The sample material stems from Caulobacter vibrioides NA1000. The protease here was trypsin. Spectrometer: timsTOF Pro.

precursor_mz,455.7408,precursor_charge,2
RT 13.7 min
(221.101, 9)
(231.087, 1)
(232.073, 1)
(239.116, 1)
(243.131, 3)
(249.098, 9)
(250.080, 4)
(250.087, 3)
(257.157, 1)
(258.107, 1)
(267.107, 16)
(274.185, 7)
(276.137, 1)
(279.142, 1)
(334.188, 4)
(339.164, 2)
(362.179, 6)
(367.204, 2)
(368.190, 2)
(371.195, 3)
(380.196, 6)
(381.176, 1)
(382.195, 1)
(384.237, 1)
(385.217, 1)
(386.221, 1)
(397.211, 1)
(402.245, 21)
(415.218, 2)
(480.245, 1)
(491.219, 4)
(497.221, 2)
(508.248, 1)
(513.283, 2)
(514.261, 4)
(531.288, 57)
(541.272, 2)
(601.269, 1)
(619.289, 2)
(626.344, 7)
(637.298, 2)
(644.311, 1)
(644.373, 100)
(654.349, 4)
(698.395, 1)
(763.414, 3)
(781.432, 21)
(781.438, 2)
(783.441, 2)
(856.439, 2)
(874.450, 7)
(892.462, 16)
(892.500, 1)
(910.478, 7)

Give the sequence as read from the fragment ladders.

A neutral mass of 909.467 Da follows from the precursor at m/z 455.7408 with charge 2+.

In the y series, reading runs from the C-terminus and begins at water plus a proton (19.018):
y2 274.185: +255.167 = possibly R + V (order not shown)
y3 402.245: +128.060 = Q
y4 531.288: +129.043 = E
y5 644.373: +113.085 = L/I
y6 781.432: +137.059 = H
What is left from the last y ion to MH+: 129.04 = E

b series, reading in from the N-terminus, initial value a proton (1.007):
b2 267.107: +266.100 = possibly E + H (order not shown)
b3 380.196: +113.089 = L/I
b5 637.298: +257.102 = possibly A + W, or C(+57.02) + P, or E + Q (order not shown)
Remaining mass between the last b ion and MH+ - H2O: 255.17 = possibly R + V (order not shown)

What the steps support is EHLEQ<gap 255.167>; they leave the rest open. Any L could be I.

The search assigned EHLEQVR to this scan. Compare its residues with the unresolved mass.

255.167 = VR (calculated 255.170)
Total: 909.467 Da calculated, 909.467 Da from the precursor.

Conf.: very strong
Peak identities:
y(5): 644.373
y(4): 531.288
y(6): 781.432
y(3): 402.245
b(2): 267.107
b(2)-H2O: 249.098
p: 910.478
y(2): 274.185
b(3): 380.196
b(3)-H2O: 362.179
b(4)-H2O: 491.219
y(4)-NH3: 514.261
int LEQ: 371.195
y(6)-H2O: 763.414
b(5)-H2O: 619.289
y(4)-H2O: 513.283
b(5): 637.298
y(2)-NH3: 257.157
y(3)-NH3: 385.217
a(2): 239.116
int EQ: 258.107
y(3)-H2O: 384.237
int HLEQ: 508.248